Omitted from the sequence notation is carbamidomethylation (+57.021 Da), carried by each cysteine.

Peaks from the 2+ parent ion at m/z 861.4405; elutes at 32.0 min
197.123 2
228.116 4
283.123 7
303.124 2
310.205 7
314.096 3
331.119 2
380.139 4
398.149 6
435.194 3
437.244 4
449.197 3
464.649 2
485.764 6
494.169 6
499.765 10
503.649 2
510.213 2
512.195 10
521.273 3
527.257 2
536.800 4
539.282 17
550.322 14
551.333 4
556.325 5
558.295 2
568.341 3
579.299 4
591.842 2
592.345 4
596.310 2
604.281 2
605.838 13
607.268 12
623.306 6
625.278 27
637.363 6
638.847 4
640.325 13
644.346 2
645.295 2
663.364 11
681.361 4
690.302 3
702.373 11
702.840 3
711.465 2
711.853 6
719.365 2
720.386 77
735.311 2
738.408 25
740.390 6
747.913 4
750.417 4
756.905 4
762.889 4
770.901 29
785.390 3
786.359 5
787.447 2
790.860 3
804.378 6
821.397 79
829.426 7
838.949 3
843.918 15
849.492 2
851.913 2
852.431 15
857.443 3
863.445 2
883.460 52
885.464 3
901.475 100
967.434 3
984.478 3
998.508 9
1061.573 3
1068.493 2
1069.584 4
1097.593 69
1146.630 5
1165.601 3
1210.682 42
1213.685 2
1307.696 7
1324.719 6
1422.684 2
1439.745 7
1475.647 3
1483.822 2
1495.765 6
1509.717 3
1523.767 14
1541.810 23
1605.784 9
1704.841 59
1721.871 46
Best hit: VLSHLSTYPVLNDTY, high, 99%
PTMs: none; Formula: C79H120N18O25; Mass error: -0.4 ppm; Share of listed intensity explained: 69%; Cleavages seen: 12 of 14; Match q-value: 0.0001; Protein: CAP20-like protein (PDIGIT_LOCUS8501, A0A9W4XNX9)
Assignments: b8 = 901.48; y7 = 821.40; b13(2+) = 720.39; b10 = 1097.59; b8-H2O = 883.46; precursor = 1721.87; b11 = 1210.68; b14(2+) = 770.90; y5 = 625.28; b7 = 738.41; internal PVLND = 539.28; precursor-H2O(2+) = 852.43; b14-NH3 = 1523.77; b11(2+) = 605.84; internal PVLNDT = 640.33; y5-H2O = 607.27; b9(2+) = 499.77; y4 = 512.20; y14-NH3 = 1605.78; b12-NH3 = 1307.70; b13 = 1439.75; y2 = 283.12; b12 = 1324.72; y3 = 398.15; b6 = 637.36; y12(2+) = 711.85; y7-NH3 = 804.38; b4 = 437.24; y3-H2O = 380.14; y8-NH3 = 967.43; y13 = 1509.72; y12-H2O(2+) = 702.84; internal STYP = 449.20; y12 = 1422.68; y9-NH3 = 1068.49

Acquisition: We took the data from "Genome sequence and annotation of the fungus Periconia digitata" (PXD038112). This sample is of Periconia digitata origin. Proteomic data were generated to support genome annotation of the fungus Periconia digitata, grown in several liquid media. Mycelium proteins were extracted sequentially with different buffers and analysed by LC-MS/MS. Protease for the digest: trypsin. Spectrometer: timsTOF Pro.